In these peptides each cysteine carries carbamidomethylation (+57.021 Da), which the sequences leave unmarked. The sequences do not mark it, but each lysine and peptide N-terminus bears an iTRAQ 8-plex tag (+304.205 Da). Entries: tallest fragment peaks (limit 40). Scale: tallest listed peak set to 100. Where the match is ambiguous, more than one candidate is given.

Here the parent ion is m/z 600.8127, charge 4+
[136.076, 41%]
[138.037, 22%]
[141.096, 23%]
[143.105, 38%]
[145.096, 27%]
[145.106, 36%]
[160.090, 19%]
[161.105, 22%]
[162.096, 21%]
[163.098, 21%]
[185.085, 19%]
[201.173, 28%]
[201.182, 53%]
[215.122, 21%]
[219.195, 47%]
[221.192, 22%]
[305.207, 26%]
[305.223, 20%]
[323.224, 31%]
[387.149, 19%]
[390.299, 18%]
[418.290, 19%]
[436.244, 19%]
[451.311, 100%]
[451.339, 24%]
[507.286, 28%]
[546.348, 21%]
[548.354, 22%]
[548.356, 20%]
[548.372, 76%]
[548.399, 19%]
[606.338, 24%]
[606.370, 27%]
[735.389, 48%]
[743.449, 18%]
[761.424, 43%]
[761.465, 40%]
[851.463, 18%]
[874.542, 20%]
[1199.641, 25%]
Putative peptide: LQGTGISSGSSDGAATSAPK
Certainty: high
Alternatives: none
Explained intensity: 28% | Cleavages seen: 6 of 19 | Protein: Translation machinery-associated protein 22 (Ahy_B03g065687, A0A445A2A0) | Measured neutral mass: 2399.222 Da | Stretches of unproven order: G3-G5, S7-A18
Interpreted peaks: cleaved tag 305.207 | a1 390.299 | b1 418.290 | y1 451.311 | b2 546.348 | y2 548.372 | b5-18 743.449 | b5 761.465 | b6 874.542

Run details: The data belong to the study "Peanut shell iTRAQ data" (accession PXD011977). Biological source: Arachis hypogaea. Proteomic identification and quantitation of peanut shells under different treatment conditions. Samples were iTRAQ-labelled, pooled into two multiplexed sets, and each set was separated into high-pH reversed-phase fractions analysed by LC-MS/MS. Proteolytic enzyme: trypsin. The instrument used was TripleTOF 5600.